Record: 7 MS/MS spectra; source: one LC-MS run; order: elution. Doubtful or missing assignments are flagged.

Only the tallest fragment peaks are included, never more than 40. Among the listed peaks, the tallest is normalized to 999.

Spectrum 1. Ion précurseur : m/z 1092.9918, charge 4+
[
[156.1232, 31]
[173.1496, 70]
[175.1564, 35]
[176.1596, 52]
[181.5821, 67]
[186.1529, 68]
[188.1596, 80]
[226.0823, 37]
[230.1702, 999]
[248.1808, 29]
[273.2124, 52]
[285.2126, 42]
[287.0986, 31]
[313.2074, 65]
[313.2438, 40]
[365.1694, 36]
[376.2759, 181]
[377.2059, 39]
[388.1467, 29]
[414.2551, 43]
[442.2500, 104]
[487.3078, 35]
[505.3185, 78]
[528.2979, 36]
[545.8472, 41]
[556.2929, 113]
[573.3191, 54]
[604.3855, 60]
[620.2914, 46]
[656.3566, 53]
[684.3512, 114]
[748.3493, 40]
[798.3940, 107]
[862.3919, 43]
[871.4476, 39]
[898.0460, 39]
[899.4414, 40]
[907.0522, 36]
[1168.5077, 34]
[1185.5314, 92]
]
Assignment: [TMT6plex]-M[Oxidation]ENQNT[Phospho]GNDVNS[Phospho]GNSENAEK[TMT6plex]SEQS[Phospho]EK[TMT6plex]VEK[TMT6plex] (prob. 0.10); alternatively [TMT6plex]-M[Oxidation]ENQNT[Phospho]GNDVNSGNSENAEK[TMT6plex]S[Phospho]EQS[Phospho]EK[TMT6plex]VEK[TMT6plex] (prob. 0.10); alternatively [TMT6plex]-M[Oxidation]ENQNT[Phospho]GNDVNSGNS[Phospho]ENAEK[TMT6plex]SEQS[Phospho]EK[TMT6plex]VEK[TMT6plex] (prob. 0.10); alternatively [TMT6plex]-M[Oxidation]ENQNT[Phospho]GNDVNS[Phospho]GNSENAEK[TMT6plex]S[Phospho]EQSEK[TMT6plex]VEK[TMT6plex] (prob. 0.10)
Too few site-determining ions to place the modification firmly.
Marked peaks, assuming the first: y1 +K[TMT6plex] = 376.2759, y2 +E = 505.3185, y3 +V = 604.3855, y5 2+ +EK[TMT6plex] = 545.8472, b1 +[TMT6plex]-M[Oxidation] = 377.2059, b3 +EN = 620.2914, b4 +Q = 748.3493, b5 +N = 862.3919, y2-H2O = 487.3078, b2-CH4SO = 442.2500, b3-CH4SO = 556.2929, b4-CH4SO = 684.3512, b5-CH4SO = 798.3940, tag ion = 230.1702

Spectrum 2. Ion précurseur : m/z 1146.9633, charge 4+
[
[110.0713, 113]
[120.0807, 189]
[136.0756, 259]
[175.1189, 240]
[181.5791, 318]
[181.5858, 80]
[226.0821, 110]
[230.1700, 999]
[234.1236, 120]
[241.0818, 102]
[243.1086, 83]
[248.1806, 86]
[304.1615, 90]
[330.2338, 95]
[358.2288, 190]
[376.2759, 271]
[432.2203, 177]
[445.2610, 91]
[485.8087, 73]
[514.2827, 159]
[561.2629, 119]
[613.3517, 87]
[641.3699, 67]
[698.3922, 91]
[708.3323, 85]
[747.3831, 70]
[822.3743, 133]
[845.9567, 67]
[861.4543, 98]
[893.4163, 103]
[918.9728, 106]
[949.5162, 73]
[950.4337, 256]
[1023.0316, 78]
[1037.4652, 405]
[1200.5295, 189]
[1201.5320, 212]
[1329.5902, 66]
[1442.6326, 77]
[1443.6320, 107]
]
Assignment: [TMT6plex]-QSS[Phospho]VK[TMT6plex]S[Phospho]QNNAS[Phospho]GENFS[Phospho]QM[Oxidation]NFYNQYSGANFEQER (prob. 0.50); alternatively [TMT6plex]-QSS[Phospho]VK[TMT6plex]S[Phospho]QNNAS[Phospho]GENFSQM[Oxidation]NFY[Phospho]NQYSGANFEQER (prob. 0.15); alternatively [TMT6plex]-QSS[Phospho]VK[TMT6plex]S[Phospho]QNNASGENFS[Phospho]QM[Oxidation]NFY[Phospho]NQYSGANFEQER (prob. 0.15)
Too few site-determining ions to place the modification firmly.
Marked peaks, assuming the first: y1 +R = 175.1189, y2 +E = 304.1615, y3 +Q = 432.2203, y4 +E = 561.2629, y5 +F = 708.3323, y6 +N = 822.3743, y7 +A = 893.4163, y8 +G = 950.4337, y9 +S = 1037.4652, y10 +Y = 1200.5295, y12 +NQ = 1442.6326, b1 +[TMT6plex]-Q = 358.2288, b2 +S = 445.2610, b3-H3PO4 = 514.2827, b4-H3PO4 = 613.3517, b5-H3PO4 2+ = 485.8087, b9-H3PO4 2+ = 747.3831, a1 = 330.2338, int. QN = 243.1086, imm. F = 120.0807, imm. Y = 136.0756, tag ion = 230.1700, y10 iso1 = 1201.5320, y12 iso1 = 1443.6320

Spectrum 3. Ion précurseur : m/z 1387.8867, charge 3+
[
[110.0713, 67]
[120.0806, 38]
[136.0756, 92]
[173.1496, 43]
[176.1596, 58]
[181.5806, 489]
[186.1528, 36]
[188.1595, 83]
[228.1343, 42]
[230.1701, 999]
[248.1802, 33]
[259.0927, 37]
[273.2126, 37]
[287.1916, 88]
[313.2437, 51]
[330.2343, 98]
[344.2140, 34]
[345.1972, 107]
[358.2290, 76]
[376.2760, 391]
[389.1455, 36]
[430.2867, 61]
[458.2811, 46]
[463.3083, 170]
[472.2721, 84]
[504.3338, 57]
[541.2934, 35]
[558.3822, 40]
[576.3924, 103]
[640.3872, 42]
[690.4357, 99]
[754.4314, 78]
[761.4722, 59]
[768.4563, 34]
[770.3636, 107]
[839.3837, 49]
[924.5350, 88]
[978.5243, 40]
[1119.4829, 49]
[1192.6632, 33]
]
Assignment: [TMT6plex]-GANS[Phospho]NDS[Phospho]QRNYNFS[Phospho]EMNNINESS[Phospho]DYANLSK[TMT6plex] (prob. 0.10); alternatively [TMT6plex]-GANS[Phospho]NDS[Phospho]QRNY[Phospho]NFSEMNNINESS[Phospho]DYANLSK[TMT6plex] (prob. 0.10); alternatively [TMT6plex]-GANS[Phospho]NDS[Phospho]QRNYNFSEMNNINES[Phospho]S[Phospho]DYANLSK[TMT6plex] (prob. 0.10); alternatively [TMT6plex]-GANS[Phospho]NDS[Phospho]QRNYNFS[Phospho]EMNNINES[Phospho]SDYANLSK[TMT6plex] (prob. 0.10)
Too few site-determining ions to place the modification firmly.
Marked peaks, assuming the first: y1 +K[TMT6plex] = 376.2760, y2 +S = 463.3083, y3 +L = 576.3924, y4 +N = 690.4357, y5 +A = 761.4722, y6 +Y = 924.5350, b1 +[TMT6plex]-G = 287.1916, b2 +A = 358.2290, b3 +N = 472.2721, y3-H2O = 558.3822, b4-H3PO4 = 541.2934, b6-H3PO4 = 770.3636, a2 = 330.2343, imm. F = 120.0806, imm. Y = 136.0756, tag ion = 230.1701

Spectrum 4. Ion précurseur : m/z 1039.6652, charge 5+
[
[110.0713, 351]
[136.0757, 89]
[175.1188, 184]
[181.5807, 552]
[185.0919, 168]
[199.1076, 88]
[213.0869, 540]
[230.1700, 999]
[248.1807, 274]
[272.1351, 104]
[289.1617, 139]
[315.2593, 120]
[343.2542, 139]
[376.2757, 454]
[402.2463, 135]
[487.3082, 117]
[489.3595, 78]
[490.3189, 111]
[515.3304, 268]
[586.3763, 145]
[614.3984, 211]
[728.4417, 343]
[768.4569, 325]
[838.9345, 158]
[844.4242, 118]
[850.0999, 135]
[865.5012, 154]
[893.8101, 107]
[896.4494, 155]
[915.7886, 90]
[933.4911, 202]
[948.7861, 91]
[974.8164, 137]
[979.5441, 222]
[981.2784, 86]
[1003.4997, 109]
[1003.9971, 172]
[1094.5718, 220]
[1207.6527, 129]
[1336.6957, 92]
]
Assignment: [TMT6plex]-IGSVMSEIYNRNT[Phospho]DVDK[TMT6plex]S[Phospho]DES[Phospho]PLS[Phospho]EQNAEIDNHNVLINR (prob. 0.70); alternatively [TMT6plex]-IGSVMS[Phospho]EIYNRNTDVDK[TMT6plex]S[Phospho]DES[Phospho]PLS[Phospho]EQNAEIDNHNVLINR (prob. 0.10)
Too few site-determining ions to place the modification firmly.
Marked peaks, assuming the first: y1 +R = 175.1188, y2 +N = 289.1617, y3 +I = 402.2463, y4 +L = 515.3304, y5 +V = 614.3984, y6 +N = 728.4417, y7 +H = 865.5012, y8 +N = 979.5441, y9 +D = 1094.5718, y10 +I = 1207.6527, y11 +E = 1336.6957, b1 +[TMT6plex]-I = 343.2542, b3 +GS = 487.3082, b4 +V = 586.3763, b7 +MSE = 933.4911, y2-NH3 = 272.1351, b13-H3PO4 2+ = 838.9345, b14-H3PO4 2+ = 896.4494, b16-H3PO4 2+ = 1003.4997, a1 = 315.2593, imm. H = 110.0713, imm. Y = 136.0757, tag ion = 230.1700, b16-H3PO4 2+ iso1 = 1003.9971

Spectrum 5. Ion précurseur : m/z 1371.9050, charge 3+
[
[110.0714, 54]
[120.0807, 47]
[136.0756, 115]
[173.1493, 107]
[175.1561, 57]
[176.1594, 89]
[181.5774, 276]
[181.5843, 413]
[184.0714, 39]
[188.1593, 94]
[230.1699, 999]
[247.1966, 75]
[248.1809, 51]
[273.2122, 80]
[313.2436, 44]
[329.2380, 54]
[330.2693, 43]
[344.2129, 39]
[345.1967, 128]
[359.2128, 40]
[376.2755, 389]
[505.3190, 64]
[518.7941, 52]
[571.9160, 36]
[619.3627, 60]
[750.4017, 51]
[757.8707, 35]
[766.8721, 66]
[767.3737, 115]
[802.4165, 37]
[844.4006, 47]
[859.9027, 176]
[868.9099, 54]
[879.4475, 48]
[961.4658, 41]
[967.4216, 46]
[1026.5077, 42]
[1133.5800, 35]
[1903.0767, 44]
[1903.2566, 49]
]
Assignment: [TMT6plex]-DNGK[TMT6plex]YS[Phospho]NSEDADMVGY[Phospho]ES[Phospho]ANIEFEMNEK[TMT6plex] (prob. 0.40); alternatively [TMT6plex]-DNGK[TMT6plex]YSNS[Phospho]EDADMVGY[Phospho]ES[Phospho]ANIEFEMNEK[TMT6plex] (prob. 0.35)
Too few site-determining ions to place the modification firmly.
Marked peaks, assuming the first: y1 +K[TMT6plex] = 376.2755, y2 +E = 505.3190, y3 +N = 619.3627, y4 +M = 750.4017, y5 +E = 879.4475, y6 +F = 1026.5077, b1 +[TMT6plex]-D = 345.1967, b5 2+ = 518.7941, b12-H3PO4 2+ = 868.9099, imm. F = 120.0807, imm. Y = 136.0756, tag ion = 230.1699

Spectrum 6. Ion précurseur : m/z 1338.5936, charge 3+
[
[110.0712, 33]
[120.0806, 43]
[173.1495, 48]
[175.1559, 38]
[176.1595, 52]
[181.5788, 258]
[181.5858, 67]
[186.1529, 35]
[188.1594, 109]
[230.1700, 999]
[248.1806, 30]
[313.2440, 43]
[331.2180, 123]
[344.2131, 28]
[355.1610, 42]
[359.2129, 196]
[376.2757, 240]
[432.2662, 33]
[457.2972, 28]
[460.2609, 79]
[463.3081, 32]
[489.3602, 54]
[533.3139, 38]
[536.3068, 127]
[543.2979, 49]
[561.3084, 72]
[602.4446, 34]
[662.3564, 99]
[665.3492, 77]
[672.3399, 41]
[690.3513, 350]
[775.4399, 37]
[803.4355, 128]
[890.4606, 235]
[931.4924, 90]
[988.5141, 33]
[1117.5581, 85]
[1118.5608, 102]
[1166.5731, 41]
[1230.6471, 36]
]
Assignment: [TMT6plex]-ETTEIQGEIMGET[Phospho]K[TMT6plex]S[Phospho]S[Phospho]IEADFEPQEC[Carbamidomethyl]K[TMT6plex] (prob. 0.85)
Theoretical neutral mass: 4012.7622 Da
Explained intensity: 79%
Cleavages seen: 14 of 26
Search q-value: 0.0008
Marked peaks: y1 +K[TMT6plex] = 376.2757, y2 +C[Carbamidomethyl] = 536.3068, y3 +E = 665.3492, y5 +PQ = 890.4606, y7 +FE = 1166.5731, b1 +[TMT6plex]-E = 359.2129, b2 +T = 460.2609, b3 +T = 561.3084, b4 +E = 690.3513, b5 +I = 803.4355, b6 +Q = 931.4924, b7 +G = 988.5141, b8 +E = 1117.5581, b9 +I = 1230.6471, b3-H2O = 543.2979, b4-H2O = 672.3399, a1 = 331.2180, a2 = 432.2662, a3 = 533.3139, a4 = 662.3564, a5 = 775.4399, int. EPQ = 355.1610, imm. F = 120.0806, tag ion = 230.1700, b8 iso1 = 1118.5608

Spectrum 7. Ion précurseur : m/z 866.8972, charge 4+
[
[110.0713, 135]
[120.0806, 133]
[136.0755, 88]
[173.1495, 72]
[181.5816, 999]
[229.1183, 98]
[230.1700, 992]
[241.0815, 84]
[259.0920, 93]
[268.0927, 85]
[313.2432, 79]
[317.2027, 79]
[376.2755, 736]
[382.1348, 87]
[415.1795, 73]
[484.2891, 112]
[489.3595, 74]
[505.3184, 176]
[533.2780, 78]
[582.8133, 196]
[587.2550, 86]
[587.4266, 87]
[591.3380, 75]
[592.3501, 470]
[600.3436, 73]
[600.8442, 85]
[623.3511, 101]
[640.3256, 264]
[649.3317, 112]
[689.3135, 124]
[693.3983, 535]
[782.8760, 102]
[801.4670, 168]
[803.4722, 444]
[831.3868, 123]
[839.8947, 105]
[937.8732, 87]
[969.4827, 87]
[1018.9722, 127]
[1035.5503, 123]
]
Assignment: [TMT6plex]-K[TMT6plex]NS[Phospho]NT[Phospho]VDSS[Phospho]ENVEEVVDNLTSEK[TMT6plex] (prob. 0.50); alternatively [TMT6plex]-K[TMT6plex]NS[Phospho]NT[Phospho]VDS[Phospho]SENVEEVVDNLTSEK[TMT6plex] (prob. 0.40)
Too few site-determining ions to place the modification firmly.
Marked peaks, assuming the first: y1 +K[TMT6plex] = 376.2755, y2 +E = 505.3184, y3 +S = 592.3501, y4 +T = 693.3983, y7 +DNL = 1035.5503, b1 +[TMT6plex]-K[TMT6plex] = 587.4266, b7 2+ = 689.3135, b11 2+ = 937.8732, b5-H3PO4 2+ = 533.2780, b6-H3PO4 2+ = 582.8133, b7-H3PO4 2+ = 640.3256, tag ion = 230.1700

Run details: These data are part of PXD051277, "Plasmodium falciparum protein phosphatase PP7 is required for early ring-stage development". In terms of species, the sample is from Plasmodium falciparum 3D7. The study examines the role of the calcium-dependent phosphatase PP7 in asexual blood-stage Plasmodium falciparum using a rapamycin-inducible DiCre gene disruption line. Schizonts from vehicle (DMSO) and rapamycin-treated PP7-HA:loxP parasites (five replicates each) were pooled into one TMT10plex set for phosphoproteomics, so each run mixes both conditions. Conditions of this sample: strain: 3D7 DiCre PP7-HA:loxP; material: schizonts (saponin-lysed parasite pellet); medium: RPMI 1640 with Albumax II in human erythrocytes; extract: SMOAC phosphopeptide enrichment, basic reversed-phase fractionation; tmt channels: vehicle (DMSO) vs rapamycin-induced PP7 disruption, 5 each; fraction: fraction 4. enzyme=trypsin. Acquired on Orbitrap Eclipse with HCD.